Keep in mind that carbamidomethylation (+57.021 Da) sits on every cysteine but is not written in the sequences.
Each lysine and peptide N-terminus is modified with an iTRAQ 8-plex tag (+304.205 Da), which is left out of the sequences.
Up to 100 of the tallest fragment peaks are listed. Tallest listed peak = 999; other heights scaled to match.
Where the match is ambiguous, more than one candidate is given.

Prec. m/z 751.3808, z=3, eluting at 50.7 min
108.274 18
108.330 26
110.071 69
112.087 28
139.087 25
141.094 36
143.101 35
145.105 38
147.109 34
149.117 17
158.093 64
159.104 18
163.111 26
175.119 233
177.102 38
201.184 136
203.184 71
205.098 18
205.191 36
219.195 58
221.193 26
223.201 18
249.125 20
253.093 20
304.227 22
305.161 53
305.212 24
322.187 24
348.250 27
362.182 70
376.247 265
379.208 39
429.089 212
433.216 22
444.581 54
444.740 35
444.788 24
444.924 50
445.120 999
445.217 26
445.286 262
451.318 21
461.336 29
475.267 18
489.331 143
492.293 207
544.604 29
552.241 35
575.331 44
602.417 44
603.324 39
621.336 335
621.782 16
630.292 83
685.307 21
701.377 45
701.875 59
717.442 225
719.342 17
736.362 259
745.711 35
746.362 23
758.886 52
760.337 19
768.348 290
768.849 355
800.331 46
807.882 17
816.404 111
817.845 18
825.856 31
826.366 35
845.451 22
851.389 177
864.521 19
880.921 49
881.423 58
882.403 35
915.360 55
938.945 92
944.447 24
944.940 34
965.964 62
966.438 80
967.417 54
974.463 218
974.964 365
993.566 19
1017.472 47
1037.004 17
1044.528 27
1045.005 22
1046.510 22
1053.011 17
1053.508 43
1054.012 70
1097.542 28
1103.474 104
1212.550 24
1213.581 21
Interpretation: ALLDFERHDDDELGFR 99%
Mods: only the fixed ones | Monoisotopic mass: 2251.1176 Da | Backbone bonds with an ion: 14 of 15 | Source protein: Small G protein signaling modulator 3 (Sgsm3, Q6P6R7) | Measured neutral mass: 2251.121 Da | Residues whose order the peaks leave open: H8-D9
Assignments: {"175.119": "y1", "322.187": "y2", "379.208": "y3", "492.293": "y4", "621.336": "y5", "736.362": "y6", "851.389": "y7", "1103.474": "y9", "552.241": "y9^2", "630.292": "y10^2", "768.348": "y12^2", "825.856": "y13^2", "882.403": "y14^2", "938.945": "y15^2", "376.247": "b1", "489.331": "b2", "602.417": "b3", "717.442": "b4", "864.521": "b5", "993.566": "b6", "575.331": "b7^2", "701.377": "b9^2", "758.886": "b10^2", "816.404": "b11^2", "880.921": "b12^2", "965.964": "b14^2", "158.093": "y1-NH3", "305.161": "y2-NH3", "362.182": "y3-NH3", "475.267": "y4-NH3", "603.324": "y5-H2O", "719.342": "y6-NH3", "621.782": "y10-NH3^2", "807.882": "b11-NH3^2", "348.250": "a1", "461.336": "a2", "745.711": "precursor-NH3^3", "177.102": "internal-GF-CO", "205.098": "internal-GF", "253.093": "internal-HD", "433.216": "internal-FER", "110.071": "Imm-H", "112.087": "Imm-R-NH3", "305.212": "tag ion", "701.875": "b9^2 13C", "768.849": "y12^2 13C", "826.366": "y13^2 13C", "881.423": "b12^2 13C"}

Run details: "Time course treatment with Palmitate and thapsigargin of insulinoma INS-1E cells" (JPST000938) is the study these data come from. Organism(s): Rattus rattus. Experimental condition: material: INS-1E insulinoma cells; strain: INS-1E. The proteins were cleaved with trypsin. The measurements used LTQ Orbitrap Velos as the mass spectrometer and HCD for fragmentation.